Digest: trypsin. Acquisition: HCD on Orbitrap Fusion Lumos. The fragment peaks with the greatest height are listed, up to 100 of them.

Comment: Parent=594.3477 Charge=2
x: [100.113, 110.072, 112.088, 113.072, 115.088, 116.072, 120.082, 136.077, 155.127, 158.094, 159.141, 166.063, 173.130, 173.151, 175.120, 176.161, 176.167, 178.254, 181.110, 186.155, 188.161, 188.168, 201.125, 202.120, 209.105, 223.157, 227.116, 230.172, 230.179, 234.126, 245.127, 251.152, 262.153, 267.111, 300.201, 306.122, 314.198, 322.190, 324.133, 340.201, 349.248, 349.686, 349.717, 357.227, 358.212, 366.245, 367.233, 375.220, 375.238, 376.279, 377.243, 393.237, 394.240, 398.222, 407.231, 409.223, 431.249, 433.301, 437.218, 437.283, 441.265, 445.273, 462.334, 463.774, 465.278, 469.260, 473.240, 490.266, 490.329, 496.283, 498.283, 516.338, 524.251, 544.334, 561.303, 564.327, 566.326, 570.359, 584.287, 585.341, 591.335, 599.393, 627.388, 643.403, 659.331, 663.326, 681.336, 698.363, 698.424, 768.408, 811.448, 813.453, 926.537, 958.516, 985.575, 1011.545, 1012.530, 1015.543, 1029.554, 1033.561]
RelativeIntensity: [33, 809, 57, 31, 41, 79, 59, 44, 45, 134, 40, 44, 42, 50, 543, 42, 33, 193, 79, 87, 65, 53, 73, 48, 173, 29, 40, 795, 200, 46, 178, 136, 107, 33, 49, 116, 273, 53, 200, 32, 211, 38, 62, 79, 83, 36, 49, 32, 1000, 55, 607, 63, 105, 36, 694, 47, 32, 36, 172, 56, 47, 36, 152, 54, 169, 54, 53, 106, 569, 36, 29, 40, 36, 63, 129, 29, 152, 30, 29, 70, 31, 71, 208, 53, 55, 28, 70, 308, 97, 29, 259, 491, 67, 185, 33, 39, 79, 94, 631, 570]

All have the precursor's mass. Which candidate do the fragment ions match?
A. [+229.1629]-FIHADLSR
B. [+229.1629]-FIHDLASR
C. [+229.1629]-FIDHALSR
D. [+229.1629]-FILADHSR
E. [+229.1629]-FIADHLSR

Option A. Series b and y, matched ions: 17 for A, 11 for B, 12 for C, 9 for D and 12 for E.

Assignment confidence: 99%
Fragment assignments:
immonium H 110.072
immonium R-NH3 112.088
immonium F 120.082
y1-NH3 158.094
LS-CO internal 173.130
y1 175.120
HA-CO internal 181.110
LS internal 201.125
HA internal 209.105
IH-CO internal 223.157
intact tag 230.172
y2-NH3 245.127
IH internal 251.152
y2 262.153
IHA internal 322.190
HAD internal 324.133
a1 349.248
y6++ 349.686
b4++ 349.717
y3-H2O 357.227
y3-NH3 358.212
y3 375.238
b1 377.243
b5-H2O++ 398.222
b5++ 407.231
IHAD internal 437.218
a2 462.334
b6++ 463.774
y4-NH3 473.240
y4 490.266
b2 490.329
b7-H2O++ 498.283
y5 561.303
precursor-H2O++ 585.341
a3 599.393
b3 627.388
y6-NH3 681.336
y6 698.363
b4 698.424
y7 811.448
b5 813.453
b6 926.537